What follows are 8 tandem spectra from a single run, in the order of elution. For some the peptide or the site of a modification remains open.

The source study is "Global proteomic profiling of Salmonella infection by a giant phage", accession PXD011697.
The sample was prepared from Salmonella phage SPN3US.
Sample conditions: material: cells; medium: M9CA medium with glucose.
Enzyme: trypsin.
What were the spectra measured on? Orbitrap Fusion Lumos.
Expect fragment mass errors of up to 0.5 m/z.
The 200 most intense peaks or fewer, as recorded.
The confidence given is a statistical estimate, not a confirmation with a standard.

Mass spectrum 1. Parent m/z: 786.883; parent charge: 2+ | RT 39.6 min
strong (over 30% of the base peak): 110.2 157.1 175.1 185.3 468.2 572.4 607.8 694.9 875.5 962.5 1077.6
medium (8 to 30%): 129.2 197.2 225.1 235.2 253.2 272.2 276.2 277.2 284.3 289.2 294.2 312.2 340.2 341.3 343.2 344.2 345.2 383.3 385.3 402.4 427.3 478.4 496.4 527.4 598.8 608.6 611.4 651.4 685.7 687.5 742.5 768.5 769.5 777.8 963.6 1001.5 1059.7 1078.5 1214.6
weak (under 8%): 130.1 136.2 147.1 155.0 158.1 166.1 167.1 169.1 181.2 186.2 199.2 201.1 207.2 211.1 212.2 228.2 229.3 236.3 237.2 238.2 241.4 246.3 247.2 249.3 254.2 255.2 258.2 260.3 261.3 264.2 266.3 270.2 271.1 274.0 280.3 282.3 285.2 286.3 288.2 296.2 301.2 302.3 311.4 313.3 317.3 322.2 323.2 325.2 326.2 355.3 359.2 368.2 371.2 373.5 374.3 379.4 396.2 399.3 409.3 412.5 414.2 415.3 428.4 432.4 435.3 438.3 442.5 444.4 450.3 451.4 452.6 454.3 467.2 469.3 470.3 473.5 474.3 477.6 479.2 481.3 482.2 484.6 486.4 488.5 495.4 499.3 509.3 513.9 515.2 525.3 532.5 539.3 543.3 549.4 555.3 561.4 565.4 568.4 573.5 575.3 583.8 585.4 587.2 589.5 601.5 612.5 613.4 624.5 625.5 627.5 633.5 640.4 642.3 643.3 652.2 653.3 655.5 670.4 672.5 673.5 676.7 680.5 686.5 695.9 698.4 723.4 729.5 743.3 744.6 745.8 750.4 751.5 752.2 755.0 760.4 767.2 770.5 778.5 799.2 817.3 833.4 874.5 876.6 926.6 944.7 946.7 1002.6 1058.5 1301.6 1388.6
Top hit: AISSHDSSTN[Deamidated]GLINR (confidence 0.98)
Fragment annotation: 110.2: H immonium | 157.1: a2 or y1-H2O | 175.1: y1 | 185.3: b2 | 272.2: b3 | 289.2: y2 | 359.2: b4 | 385.3: y3-NH3 | 402.4: y3 | 468.2: a5 | 478.4: b5-H2O | 479.2: b5-H2O iso1 | 496.4: b5 | 572.4: y5 | 573.5: y5 iso1 | 598.8: y11-H2O^2 | 607.8: y11^2 | 611.4: b6 | 612.5: b6 iso1 | 651.4: y12^2 | 687.5: y6 | 694.9: y13^2 | 698.4: b7 | 742.5: y14-H2O^2 | 777.8: parent-H2O^2 | 875.5: y8 | 876.6: y8 iso1 | 962.5: y9 | 963.6: y9 iso1 | 1001.5: b10 | 1002.6: b10 iso1 | 1058.5: b11 | 1077.6: y10 | 1078.5: y10 iso1 | 1214.6: y11 | 1301.6: y12

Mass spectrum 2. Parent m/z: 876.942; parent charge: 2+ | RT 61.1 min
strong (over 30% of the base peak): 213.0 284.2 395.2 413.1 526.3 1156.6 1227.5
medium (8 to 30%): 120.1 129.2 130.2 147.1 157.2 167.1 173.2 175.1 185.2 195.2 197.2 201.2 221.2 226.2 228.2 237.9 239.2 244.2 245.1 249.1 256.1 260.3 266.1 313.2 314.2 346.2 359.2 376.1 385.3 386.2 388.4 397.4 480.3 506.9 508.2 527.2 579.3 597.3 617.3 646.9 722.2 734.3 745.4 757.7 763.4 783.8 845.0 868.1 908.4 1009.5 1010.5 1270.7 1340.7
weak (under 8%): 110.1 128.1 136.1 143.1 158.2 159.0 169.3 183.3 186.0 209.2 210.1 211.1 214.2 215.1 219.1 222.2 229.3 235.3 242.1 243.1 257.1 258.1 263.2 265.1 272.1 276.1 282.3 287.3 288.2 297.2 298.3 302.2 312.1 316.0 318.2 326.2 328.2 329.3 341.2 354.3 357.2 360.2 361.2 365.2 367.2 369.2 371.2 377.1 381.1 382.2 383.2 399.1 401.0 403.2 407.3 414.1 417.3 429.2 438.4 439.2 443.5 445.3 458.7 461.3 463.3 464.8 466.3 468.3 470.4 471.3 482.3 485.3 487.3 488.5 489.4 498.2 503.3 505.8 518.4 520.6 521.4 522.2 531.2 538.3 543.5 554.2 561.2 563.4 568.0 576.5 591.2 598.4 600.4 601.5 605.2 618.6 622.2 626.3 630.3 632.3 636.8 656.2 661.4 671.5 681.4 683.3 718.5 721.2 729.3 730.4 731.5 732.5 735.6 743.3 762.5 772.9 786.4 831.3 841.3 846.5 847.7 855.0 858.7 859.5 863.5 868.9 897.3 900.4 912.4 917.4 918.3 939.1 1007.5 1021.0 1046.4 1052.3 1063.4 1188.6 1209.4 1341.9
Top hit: [Delta:H(2)C(2)]-EGAELAFTYQNDKLK (confidence 0.90)
Fragment annotation: 120.1: F immonium | 128.1: a1 | 136.1: Y immonium | 147.1: y1 | 213.0: b2 | 242.1: y2-H2O | 243.1: y2-NH3 | 256.1: a3 | 260.3: y2 | 266.1: b3-H2O | 284.2: b3 | 371.2: y3-NH3 | 388.4: y3 | 395.2: b4-H2O | 413.1: b4 | 414.1: b4 iso1 | 485.3: y4-H2O | 503.3: y4 | 508.2: b5-H2O | 526.3: b5 | 527.2: b5 iso1 | 579.3: b6-H2O or y9^2 | 597.3: b6 | 598.4: b6 iso1 | 617.3: y5 | 745.4: y6 | 868.1: parent-H2O^2 | 908.4: y7 | 1009.5: y8 | 1010.5: y8 iso1 | 1156.6: y9 | 1227.5: y10 | 1340.7: y11

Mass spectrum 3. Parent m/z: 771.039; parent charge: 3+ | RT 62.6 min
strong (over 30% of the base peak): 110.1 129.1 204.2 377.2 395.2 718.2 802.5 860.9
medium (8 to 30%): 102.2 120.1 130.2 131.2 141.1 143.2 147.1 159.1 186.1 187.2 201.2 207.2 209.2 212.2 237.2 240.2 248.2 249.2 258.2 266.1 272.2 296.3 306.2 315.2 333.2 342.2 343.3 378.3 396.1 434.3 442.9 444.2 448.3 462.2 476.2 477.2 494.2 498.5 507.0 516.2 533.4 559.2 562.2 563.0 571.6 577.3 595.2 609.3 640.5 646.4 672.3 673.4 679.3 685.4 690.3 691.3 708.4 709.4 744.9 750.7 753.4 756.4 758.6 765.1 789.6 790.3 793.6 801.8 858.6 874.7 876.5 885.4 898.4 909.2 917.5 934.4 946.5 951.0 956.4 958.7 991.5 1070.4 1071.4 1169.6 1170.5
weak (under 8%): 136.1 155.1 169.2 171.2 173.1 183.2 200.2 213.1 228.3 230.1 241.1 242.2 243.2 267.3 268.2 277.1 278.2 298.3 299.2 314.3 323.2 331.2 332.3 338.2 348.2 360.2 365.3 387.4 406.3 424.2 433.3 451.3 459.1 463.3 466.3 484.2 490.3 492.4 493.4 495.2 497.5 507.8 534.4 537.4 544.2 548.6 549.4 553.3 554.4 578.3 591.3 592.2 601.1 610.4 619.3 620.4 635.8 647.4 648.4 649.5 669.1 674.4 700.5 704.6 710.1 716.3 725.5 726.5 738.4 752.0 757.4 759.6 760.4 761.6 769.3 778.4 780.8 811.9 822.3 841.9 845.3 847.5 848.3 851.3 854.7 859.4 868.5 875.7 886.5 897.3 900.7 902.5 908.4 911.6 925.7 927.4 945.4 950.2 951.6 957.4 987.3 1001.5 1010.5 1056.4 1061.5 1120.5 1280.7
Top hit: EQHVTIPAHQVN[Deamidated]AEFFEEGK (confidence 0.65) or EQHVTIPAHQ[Deamidated]VNAEFFEEGK (confidence 0.25)
Fragment annotation, assuming the first: 110.1: H immonium | 120.1: F immonium | 129.1: y1-H2O | 147.1: y1 | 186.1: y2-H2O | 187.2: y2-NH3 | 204.2: y2 | 230.1: a2 | 258.2: b2 | 333.2: y3 | 377.2: b3-H2O | 395.2: b3 | 396.1: b3 iso1 | 444.2: y4-H2O | 462.2: y4 | 463.3: y4 iso1 | 476.2: b4-H2O | 494.2: b4 | 571.6: b10^2 | 591.3: y5-H2O | 595.2: b5 | 609.3: y5 | 610.4: y5 iso1 | 708.4: b6 | 718.2: y12^2 | 756.4: y6 | 757.4: y6 iso1 | 765.1: parent-H2O^3 | 802.5: y14^2 | 876.5: b8 | 885.4: y7 | 886.5: y7 iso1 | 956.4: y8 | 957.4: y8 iso1

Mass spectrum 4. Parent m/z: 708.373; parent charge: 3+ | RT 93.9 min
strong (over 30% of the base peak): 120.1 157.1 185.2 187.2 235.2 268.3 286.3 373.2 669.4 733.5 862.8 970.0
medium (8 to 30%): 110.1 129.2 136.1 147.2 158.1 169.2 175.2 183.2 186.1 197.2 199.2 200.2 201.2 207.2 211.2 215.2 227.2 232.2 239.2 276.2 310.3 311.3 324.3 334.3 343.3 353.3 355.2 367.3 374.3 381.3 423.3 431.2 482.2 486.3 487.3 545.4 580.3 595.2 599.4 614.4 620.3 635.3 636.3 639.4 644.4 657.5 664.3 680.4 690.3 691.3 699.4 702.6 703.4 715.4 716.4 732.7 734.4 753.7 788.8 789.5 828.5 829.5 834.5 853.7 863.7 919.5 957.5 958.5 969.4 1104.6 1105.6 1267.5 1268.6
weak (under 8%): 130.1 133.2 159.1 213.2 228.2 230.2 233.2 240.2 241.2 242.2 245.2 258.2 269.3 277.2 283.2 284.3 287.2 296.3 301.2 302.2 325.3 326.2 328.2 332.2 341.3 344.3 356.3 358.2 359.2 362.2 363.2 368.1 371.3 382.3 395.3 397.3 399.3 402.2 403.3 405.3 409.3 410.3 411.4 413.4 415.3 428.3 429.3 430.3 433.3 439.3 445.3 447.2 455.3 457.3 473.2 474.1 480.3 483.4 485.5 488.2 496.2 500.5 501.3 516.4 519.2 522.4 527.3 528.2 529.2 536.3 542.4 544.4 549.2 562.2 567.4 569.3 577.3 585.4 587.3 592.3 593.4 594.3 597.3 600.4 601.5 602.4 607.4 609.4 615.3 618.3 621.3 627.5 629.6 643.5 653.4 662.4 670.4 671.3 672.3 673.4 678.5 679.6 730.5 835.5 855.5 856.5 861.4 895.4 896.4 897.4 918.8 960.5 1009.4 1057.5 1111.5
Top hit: ALTLFATHYFELTQ[Deamidated]LPEK (confidence 0.60)
Fragment annotation: 110.1: H immonium | 120.1: F immonium | 129.2: y1-H2O | 136.1: Y immonium | 147.2: y1 | 157.1: a2 | 185.2: b2 | 187.2: y3^2 | 268.3: b3-H2O | 276.2: y2 | 286.3: b3 | 355.2: y3-H2O | 373.2: y3 | 374.3: y3 iso1 | 381.3: b4-H2O | 382.3: b4-H2O iso1 | 399.3: b4 | 486.3: y4 | 599.4: b6-H2O | 699.4: y6-NH3 | 702.6: parent-H2O^3 | 703.4: y11^2 | 789.5: y13^2 | 855.5: b8 | 862.8: y14^2 | 919.5: y15^2 | 958.5: y8 | 970.0: y16^2

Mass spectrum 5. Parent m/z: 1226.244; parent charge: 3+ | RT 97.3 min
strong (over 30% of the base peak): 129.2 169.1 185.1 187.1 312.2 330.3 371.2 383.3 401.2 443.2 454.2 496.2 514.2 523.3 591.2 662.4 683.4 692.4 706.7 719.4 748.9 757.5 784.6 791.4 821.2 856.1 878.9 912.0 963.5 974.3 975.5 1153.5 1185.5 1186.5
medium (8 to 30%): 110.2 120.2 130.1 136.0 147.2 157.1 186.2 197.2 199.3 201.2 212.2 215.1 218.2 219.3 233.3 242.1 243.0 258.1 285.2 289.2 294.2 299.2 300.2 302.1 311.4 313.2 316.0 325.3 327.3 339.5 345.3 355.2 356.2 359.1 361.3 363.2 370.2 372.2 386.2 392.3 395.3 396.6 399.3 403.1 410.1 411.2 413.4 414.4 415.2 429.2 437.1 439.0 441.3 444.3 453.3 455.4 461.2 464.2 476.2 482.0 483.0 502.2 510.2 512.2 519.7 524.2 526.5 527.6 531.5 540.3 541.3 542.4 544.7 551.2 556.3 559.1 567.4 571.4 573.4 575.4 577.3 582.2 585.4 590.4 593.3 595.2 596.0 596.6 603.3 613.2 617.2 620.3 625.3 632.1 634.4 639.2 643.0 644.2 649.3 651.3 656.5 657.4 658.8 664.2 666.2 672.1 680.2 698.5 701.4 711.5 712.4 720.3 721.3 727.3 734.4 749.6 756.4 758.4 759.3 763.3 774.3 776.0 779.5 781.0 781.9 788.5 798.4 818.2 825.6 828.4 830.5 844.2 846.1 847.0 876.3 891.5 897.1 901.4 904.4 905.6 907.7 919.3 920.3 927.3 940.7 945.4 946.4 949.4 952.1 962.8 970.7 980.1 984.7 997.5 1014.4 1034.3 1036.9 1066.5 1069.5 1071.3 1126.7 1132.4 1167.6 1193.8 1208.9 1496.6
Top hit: AGFDEAAEKYAEELADVDLAAPVDPNPSAEETAAAK as its M+1 isotope (confidence 0.99)
Fragment annotation: 129.2: b2 or y1-H2O | 136.0: Y immonium | 147.2: y1 | 218.2: y2 | 289.2: y3 | 461.2: y5 | 590.4: y6 | 591.2: b6 | 662.4: b7 | 719.4: y7 | 720.3: y7 iso1 | 748.9: y15^2 | 784.6: y16^2 | 791.4: b8 | 856.1: b16^2 | 919.3: b9 | 974.3: y10 | 975.5: y10 iso1 | 1153.5: b11 | 1185.5: y12 | 1186.5: y12 iso1

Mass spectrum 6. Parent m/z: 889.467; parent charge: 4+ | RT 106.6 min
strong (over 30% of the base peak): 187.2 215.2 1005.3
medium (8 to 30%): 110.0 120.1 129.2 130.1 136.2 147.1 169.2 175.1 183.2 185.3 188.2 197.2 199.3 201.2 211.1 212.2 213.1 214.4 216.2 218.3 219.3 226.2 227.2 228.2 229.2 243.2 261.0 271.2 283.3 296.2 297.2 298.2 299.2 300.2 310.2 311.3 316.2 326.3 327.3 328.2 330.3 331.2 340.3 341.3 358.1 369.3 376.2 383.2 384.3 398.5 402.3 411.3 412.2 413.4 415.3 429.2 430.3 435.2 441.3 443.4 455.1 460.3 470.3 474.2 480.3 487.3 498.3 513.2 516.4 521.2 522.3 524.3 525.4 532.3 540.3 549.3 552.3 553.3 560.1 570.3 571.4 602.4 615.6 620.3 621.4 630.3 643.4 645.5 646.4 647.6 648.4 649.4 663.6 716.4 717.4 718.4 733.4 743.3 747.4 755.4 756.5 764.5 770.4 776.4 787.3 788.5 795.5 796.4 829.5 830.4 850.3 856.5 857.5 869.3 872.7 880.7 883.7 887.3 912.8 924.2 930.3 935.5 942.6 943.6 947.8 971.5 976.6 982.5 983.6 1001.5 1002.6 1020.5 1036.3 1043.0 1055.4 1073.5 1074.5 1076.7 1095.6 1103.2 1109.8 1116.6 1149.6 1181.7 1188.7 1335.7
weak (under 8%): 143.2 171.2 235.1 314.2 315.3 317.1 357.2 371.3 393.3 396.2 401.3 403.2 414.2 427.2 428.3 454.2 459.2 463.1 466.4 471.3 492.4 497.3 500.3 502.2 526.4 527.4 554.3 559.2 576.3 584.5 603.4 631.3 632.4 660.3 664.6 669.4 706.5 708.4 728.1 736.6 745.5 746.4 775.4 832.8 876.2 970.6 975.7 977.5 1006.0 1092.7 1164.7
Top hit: TLITLPENAHVM[Oxidation]PPLVIEDEHDMLLAITQAGR as its M+1 isotope (confidence 0.98)
Fragment annotation: 110.0: H immonium | 175.1: y1 | 187.2: a2 | 215.2: b2 | 300.2: a3 | 328.2: b3 | 411.3: b4-H2O | 429.2: b4 | 532.3: y5 | 716.4: y7 | 829.5: y8 | 942.6: y9 | 943.6: y9 iso1 | 1005.3: y27^3 | 1073.5: y10 or b10-NH3 | 1109.8: y20^2 | 1188.7: y11

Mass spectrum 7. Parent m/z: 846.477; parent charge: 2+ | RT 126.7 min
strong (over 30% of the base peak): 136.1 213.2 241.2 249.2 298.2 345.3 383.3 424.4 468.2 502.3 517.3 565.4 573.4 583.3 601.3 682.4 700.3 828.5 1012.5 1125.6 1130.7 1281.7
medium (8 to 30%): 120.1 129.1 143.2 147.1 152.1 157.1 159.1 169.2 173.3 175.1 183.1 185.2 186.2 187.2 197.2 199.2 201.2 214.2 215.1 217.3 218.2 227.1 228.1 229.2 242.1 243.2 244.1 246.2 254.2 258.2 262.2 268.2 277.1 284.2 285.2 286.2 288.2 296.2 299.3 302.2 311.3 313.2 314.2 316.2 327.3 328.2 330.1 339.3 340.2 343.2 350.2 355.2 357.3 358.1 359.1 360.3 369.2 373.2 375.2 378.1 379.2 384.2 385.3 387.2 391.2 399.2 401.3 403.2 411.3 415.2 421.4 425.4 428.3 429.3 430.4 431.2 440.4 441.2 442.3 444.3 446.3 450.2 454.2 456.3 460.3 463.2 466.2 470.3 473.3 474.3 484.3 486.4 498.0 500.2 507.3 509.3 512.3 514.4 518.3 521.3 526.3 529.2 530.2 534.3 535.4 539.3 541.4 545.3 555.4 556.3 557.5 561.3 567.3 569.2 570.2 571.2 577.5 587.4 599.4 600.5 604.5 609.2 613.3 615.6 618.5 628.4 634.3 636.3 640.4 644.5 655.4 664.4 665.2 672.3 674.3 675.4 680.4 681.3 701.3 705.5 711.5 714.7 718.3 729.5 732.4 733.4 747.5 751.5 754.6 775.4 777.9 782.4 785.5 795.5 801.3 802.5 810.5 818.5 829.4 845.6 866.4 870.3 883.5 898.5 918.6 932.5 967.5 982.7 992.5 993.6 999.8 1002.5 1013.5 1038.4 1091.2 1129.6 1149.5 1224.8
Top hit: [Delta:H(2)C(2)]-TLGIGVINFAYWLAK (confidence 0.90)
Fragment annotation: 120.1: F immonium | 129.1: y1-H2O | 136.1: Y immonium | 147.1: y1 | 159.1: W immonium | 201.2: y2-NH3 | 213.2: a2 | 218.2: y2 | 241.2: b2 | 298.2: b3 | 383.3: a4 | 411.3: b4 | 468.2: b5 | 517.3: y4 | 518.3: y4 iso1 | 567.3: b6 | 680.4: b7 or y5 | 733.4: y6-H2O | 751.5: y6 | 898.5: y7 | 1012.5: y8 | 1013.5: y8 iso1 | 1125.6: y9 | 1281.7: y11

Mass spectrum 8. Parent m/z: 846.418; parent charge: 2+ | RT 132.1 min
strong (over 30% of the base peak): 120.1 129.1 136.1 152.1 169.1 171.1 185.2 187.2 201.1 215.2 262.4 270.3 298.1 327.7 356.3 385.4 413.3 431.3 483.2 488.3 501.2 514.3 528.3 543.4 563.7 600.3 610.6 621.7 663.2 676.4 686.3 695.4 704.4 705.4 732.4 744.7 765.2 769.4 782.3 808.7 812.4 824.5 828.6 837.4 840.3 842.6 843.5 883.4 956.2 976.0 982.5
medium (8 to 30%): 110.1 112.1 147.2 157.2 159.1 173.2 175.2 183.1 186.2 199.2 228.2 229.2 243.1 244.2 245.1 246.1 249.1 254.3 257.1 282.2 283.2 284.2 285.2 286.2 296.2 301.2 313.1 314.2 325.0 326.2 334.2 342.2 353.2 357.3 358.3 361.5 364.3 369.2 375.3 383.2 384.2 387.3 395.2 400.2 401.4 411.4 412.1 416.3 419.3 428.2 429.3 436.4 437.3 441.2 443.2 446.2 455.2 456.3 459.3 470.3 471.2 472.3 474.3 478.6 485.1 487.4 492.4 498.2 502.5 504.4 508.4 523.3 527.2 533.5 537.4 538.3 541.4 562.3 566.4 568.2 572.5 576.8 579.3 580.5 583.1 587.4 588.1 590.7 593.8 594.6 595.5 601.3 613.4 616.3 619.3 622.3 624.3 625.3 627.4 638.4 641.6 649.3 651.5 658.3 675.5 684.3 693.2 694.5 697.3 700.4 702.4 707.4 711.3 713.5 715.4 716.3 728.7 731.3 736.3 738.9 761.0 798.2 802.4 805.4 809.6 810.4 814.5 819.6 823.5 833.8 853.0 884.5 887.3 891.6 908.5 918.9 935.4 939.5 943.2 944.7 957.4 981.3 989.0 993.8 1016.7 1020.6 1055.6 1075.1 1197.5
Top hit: TVPDDFHARFSATAR as its M+1 isotope (confidence 0.35)
Fragment annotation: 110.1: H immonium | 120.1: F immonium | 173.2: a2 | 175.2: y1 | 183.1: b2-H2O | 201.1: b2 | 270.3: a3 | 298.1: b3 | 395.2: b4-H2O | 413.3: b4 | 528.3: b5 | 675.5: b6 | 808.7: y7 | 812.4: b7 | 837.4: parent-H2O^2 | 883.4: b8 | 884.5: b8 iso1 | 1016.7: y9